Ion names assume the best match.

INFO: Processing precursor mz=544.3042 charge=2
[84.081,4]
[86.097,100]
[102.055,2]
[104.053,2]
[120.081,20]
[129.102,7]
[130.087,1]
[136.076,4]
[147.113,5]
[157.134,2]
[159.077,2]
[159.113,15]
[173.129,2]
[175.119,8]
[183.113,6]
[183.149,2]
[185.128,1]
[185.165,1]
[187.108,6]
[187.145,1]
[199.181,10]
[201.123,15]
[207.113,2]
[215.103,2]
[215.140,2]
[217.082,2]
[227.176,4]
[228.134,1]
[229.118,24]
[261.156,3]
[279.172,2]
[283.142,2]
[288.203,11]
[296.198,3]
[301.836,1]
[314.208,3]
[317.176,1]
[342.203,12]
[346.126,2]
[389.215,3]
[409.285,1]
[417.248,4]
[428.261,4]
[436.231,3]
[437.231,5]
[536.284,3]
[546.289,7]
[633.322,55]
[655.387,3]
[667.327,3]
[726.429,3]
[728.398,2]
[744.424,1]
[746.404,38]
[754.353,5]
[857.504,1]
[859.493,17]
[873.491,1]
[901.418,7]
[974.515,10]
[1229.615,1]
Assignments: y1 +R = 175.119; y2 +L = 288.203; y3 +E = 417.248; y4 +E = 546.289; y5 +S = 633.322; y6 +I = 746.404; y7 +I = 859.493; y8 +D = 974.515; b2 +LD = 229.118; b3 +I = 342.203; y6-H2O = 728.398; a2 = 201.123; a3 = 314.208; int II-CO = 199.181; int SE = 217.082; int II = 227.176; int SEE = 346.126; imm(L/I) = 86.097; imm(E) = 102.055
Candidate sequences:
1. LDIISEELR [high]
Elemental formula: C47H82N12O17; Error: +1.6 ppm; Share of listed intensity explained: 69%; Cleavages seen: 8 of 8; Taxon: Sordaria macrospora; Order not shown by the fragments: none

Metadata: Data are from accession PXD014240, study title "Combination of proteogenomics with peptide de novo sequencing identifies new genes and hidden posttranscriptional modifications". Organism: Sordaria macrospora. Sample conditions: strain: R19027 (wild type); genotype: wild type; genome: PRJNA391581; material: mycelium; time: 7 days; medium: BMM liquid medium; method: trypsin digestion, pH 8. For digestion, trypsin was used.